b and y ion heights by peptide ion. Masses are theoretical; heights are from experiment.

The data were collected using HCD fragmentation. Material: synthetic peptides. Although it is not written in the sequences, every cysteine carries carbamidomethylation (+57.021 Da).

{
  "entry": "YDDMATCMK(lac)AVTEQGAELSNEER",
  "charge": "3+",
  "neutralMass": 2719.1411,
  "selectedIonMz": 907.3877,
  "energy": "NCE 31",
  "msms": [[175.119, 46, "y1"], [279.098, 15, "b2"], [304.162, 28, "y2"], [374.185, 2, "y6^2"], [394.124, 43, "b3"], [433.204, 10, "y3"], [438.707, 2, "y7^2"], [474.225, 1, "y8^2"], [525.165, 7, "b4"], [547.247, 28, "y4"], [566.765, 6, "y10^2"], [596.202, 10, "b5"], [634.279, 82, "y5"], [679.775, 1, "b11^2"], [681.810, 3, "y12^2"], [697.250, 10, "b6"], [747.363, 68, "y6"], [858.849, 1, "b14^2"], [866.921, 3, "y15^2"], [876.406, 51, "y7"], [947.443, 28, "y8"], [1004.464, 100, "y9"], [1043.942, 1, "b18^2"], [1132.523, 42, "y10"], [1164.019, 1, "y20^2"], [1261.566, 20, "y11"], [1362.613, 26, "y12"], [1461.682, 7, "y13"], [1532.719, 3, "y14"], [1732.835, 1, "y15"]]
}

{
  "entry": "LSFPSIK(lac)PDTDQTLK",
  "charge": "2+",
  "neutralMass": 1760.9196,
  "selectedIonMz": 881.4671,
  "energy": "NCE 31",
  "msms": [[147.113, 7, "y1"], [201.123, 8, "b2"], [260.197, 3, "y2"], [348.192, 3, "b3"], [361.245, 4, "y3"], [445.245, 5, "b4"], [459.232, 2, "y8^2"], [489.303, 6, "y4"], [532.277, 2, "b5"], [559.290, 8, "y9^2"], [604.330, 6, "y5"], [615.832, 3, "y10^2"], [645.361, 8, "b6"], [659.348, 1, "y11^2"], [701.348, 1, "b12^2"], [705.378, 11, "y6"], [707.875, 41, "y12^2"], [781.409, 12, "y13^2"], [808.414, 1, "b14^2"], [820.405, 4, "y7"], [824.925, 2, "y14^2"], [845.477, 2, "b7"], [917.457, 100, "y8"], [1117.573, 40, "y9"], [1230.658, 8, "y10"], [1317.690, 14, "y11"], [1401.690, 1, "b12"], [1414.742, 17, "y12"], [1502.737, 1, "b13"], [1648.843, 1, "y14"]]
}

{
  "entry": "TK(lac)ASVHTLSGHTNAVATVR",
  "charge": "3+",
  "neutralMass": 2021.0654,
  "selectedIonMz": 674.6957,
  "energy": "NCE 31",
  "msms": [[175.119, 42, "y1"], [187.108, 1, "b3^2"], [273.174, 3, "y5^2"], [302.171, 100, "b2"], [373.208, 42, "b3"], [375.235, 18, "y3"], [399.211, 3, "b7^2"], [446.272, 22, "y4"], [455.753, 2, "b8^2"], [460.240, 14, "b4"], [484.767, 9, "y9^2"], [499.269, 8, "b9^2"], [513.278, 19, "y10^2"], [545.341, 21, "y5"], [556.794, 16, "y11^2"], [596.309, 16, "b11^2"], [613.336, 3, "y12^2"], [616.378, 18, "y6"], [646.833, 8, "b12^2"], [663.860, 33, "y13^2"], [696.367, 10, "b6"], [703.855, 5, "b13^2"], [730.421, 40, "y7"], [732.389, 47, "y14^2"], [739.373, 12, "b14^2"], [781.924, 13, "y15^2"], [797.415, 5, "b7"], [825.440, 29, "y16^2"], [831.468, 49, "y8"], [860.958, 96, "y17^2"], [910.499, 1, "b8"], [961.016, 3, "y18^2"], [968.527, 9, "y9"], [997.531, 3, "b9"], [1025.549, 13, "y10"], [1054.553, 2, "b10"], [1112.581, 26, "y11"], [1191.612, 3, "b11"], [1225.665, 17, "y12"], [1326.712, 8, "y13"], [1463.771, 2, "y14"]]
}

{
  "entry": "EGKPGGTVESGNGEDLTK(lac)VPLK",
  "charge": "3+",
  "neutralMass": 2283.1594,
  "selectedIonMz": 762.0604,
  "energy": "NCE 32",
  "msms": [[147.113, 35, "y1"], [187.071, 11, "b2"], [260.197, 9, "y2"], [315.166, 15, "b3"], [357.250, 100, "y3"], [379.245, 9, "y6^2"], [412.219, 3, "b4"], [428.214, 1, "b9^2"], [435.787, 3, "y7^2"], [456.318, 20, "y4"], [526.262, 3, "b6"], [627.310, 8, "b7"], [656.434, 7, "y5"], [715.380, 1, "y13^2"], [726.378, 5, "b8"], [757.482, 42, "y6"], [855.421, 5, "b9"], [870.566, 18, "y7"], [914.932, 1, "b18^2"], [942.453, 2, "b10"], [964.466, 1, "b19^2"], [985.507, 1, "y19^2"], [985.593, 32, "y8"], [999.474, 5, "b11"], [1069.534, 8, "b21^2"], [1113.517, 3, "b12"], [1170.539, 3, "b13"], [1171.657, 7, "y10"], [1285.700, 1, "y11"], [1299.581, 1, "b14"], [1342.721, 1, "y12"], [1414.608, 8, "b15"], [1527.692, 1, "b16"]]
}

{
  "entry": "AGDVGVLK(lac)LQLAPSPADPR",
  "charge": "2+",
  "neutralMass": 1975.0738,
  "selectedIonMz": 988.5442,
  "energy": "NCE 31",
  "msms": [[129.066, 1, "b2"], [175.119, 8, "y1"], [244.093, 7, "b3"], [272.172, 100, "y2"], [343.161, 2, "b4"], [400.183, 7, "b5"], [463.271, 1, "b9^2"], [499.251, 8, "b6"], [555.289, 3, "y5"], [612.335, 4, "b7"], [642.321, 3, "y6"], [739.373, 27, "y7"], [795.448, 1, "b16^2"], [810.410, 17, "y8"], [812.451, 6, "b8"], [817.467, 1, "y15^2"], [923.495, 8, "y9"], [924.515, 4, "y17^2"], [925.535, 5, "b9"], [1051.553, 6, "y10"], [1053.594, 1, "b10"], [1164.637, 10, "y11"], [1166.678, 2, "b11"], [1237.715, 1, "b12"], [1364.753, 4, "y12"], [1421.800, 1, "b14"], [1477.837, 2, "y13"], [1576.906, 1, "y14"], [1633.927, 1, "y15"]]
}

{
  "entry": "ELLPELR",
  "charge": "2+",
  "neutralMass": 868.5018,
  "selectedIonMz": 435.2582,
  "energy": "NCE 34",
  "msms": [[175.119, 19, "y1"], [243.134, 20, "b2"], [257.653, 34, "y4^2"], [288.203, 44, "y2"], [314.195, 1, "y5^2"], [417.246, 17, "y3"], [453.271, 1, "b4"], [514.298, 100, "y4"], [627.382, 24, "y5"], [740.466, 2, "y6"]]
}

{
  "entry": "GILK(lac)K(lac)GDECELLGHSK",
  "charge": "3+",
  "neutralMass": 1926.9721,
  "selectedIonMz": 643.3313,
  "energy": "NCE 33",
  "msms": [[147.113, 50, "y1"], [171.113, 63, "b2"], [234.145, 34, "y2"], [284.197, 20, "b3"], [327.700, 4, "y6^2"], [371.204, 19, "y3"], [371.229, 26, "b6^2"], [428.225, 100, "y4"], [484.313, 18, "b4"], [541.309, 75, "y5"], [654.393, 58, "y6"], [684.429, 14, "b5"], [783.436, 30, "y7"], [985.520, 8, "b8"], [1244.558, 19, "y11"]]
}

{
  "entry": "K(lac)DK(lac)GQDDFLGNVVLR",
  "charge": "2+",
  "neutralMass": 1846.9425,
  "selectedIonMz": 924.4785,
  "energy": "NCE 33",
  "msms": [[175.119, 30, "y1"], [288.203, 23, "y2"], [316.150, 27, "b2"], [387.271, 27, "y3"], [486.340, 13, "y4"], [516.266, 50, "b3"], [573.288, 7, "b4"], [600.383, 9, "y5"], [657.404, 70, "y6"], [701.346, 7, "b5"], [766.907, 4, "y13^2"], [770.488, 37, "y7"], [816.373, 4, "b6"], [917.557, 48, "y8"], [931.400, 4, "b7"], [1032.584, 42, "y9"], [1078.469, 3, "b8"], [1147.611, 60, "y10"], [1191.553, 2, "b9"], [1275.669, 25, "y11"], [1332.691, 100, "y12"], [1532.807, 25, "y13"], [1647.834, 21, "y14"]]
}

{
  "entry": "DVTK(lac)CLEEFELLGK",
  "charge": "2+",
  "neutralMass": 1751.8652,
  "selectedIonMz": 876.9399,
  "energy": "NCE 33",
  "msms": [[147.113, 29, "y1"], [204.134, 100, "y2"], [215.103, 53, "b2"], [316.150, 18, "b3"], [317.218, 55, "y3"], [430.302, 41, "y4"], [516.266, 9, "b4"], [559.345, 21, "y5"], [706.413, 31, "y6"], [835.456, 23, "y7"], [964.499, 46, "y8"], [1077.583, 58, "y9"]]
}

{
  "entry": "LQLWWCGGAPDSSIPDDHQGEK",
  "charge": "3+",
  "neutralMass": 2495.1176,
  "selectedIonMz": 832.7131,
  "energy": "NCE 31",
  "msms": [[147.113, 27, "y1"], [242.150, 94, "b2"], [333.177, 4, "y3"], [355.234, 43, "b3"], [461.235, 8, "y4"], [463.204, 29, "y8^2"], [519.746, 7, "y9^2"], [541.313, 18, "b4"], [598.294, 9, "y5"], [606.778, 4, "y11^2"], [664.292, 11, "y12^2"], [713.321, 17, "y6"], [727.393, 4, "b5"], [828.348, 21, "y7"], [885.373, 12, "y17^2"], [887.423, 2, "b6"], [925.401, 100, "y8"], [978.413, 8, "y18^2"], [1018.452, 1, "b18^2"], [1038.485, 12, "y9"], [1072.503, 4, "b9"], [1125.517, 1, "y10"], [1127.995, 6, "y20^2"], [1212.549, 10, "y11"], [1424.629, 18, "y13"], [1458.647, 1, "b13"], [1609.709, 1, "y16"]]
}

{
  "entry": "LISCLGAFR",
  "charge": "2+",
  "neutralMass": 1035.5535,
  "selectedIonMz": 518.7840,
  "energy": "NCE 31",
  "msms": [[175.119, 17, "y1"], [227.175, 17, "b2"], [314.207, 3, "b3"], [322.187, 3, "y2"], [362.184, 2, "y6^2"], [393.224, 3, "y3"], [405.700, 1, "y7^2"], [450.246, 19, "y4"], [462.242, 1, "y8^2"], [474.238, 3, "b4"], [563.330, 15, "y5"], [723.361, 11, "y6"], [810.393, 100, "y7"], [923.477, 7, "y8"]]
}

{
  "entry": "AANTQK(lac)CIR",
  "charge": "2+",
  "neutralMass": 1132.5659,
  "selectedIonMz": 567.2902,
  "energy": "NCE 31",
  "msms": [[143.081, 98, "b2"], [175.119, 100, "y1"], [257.124, 31, "b3"], [288.203, 24, "y2"], [358.172, 18, "b4"], [480.234, 1, "b8^2"], [486.231, 9, "b5"], [531.772, 3, "y8^2"], [686.347, 1, "b6"], [991.499, 1, "y7"]]
}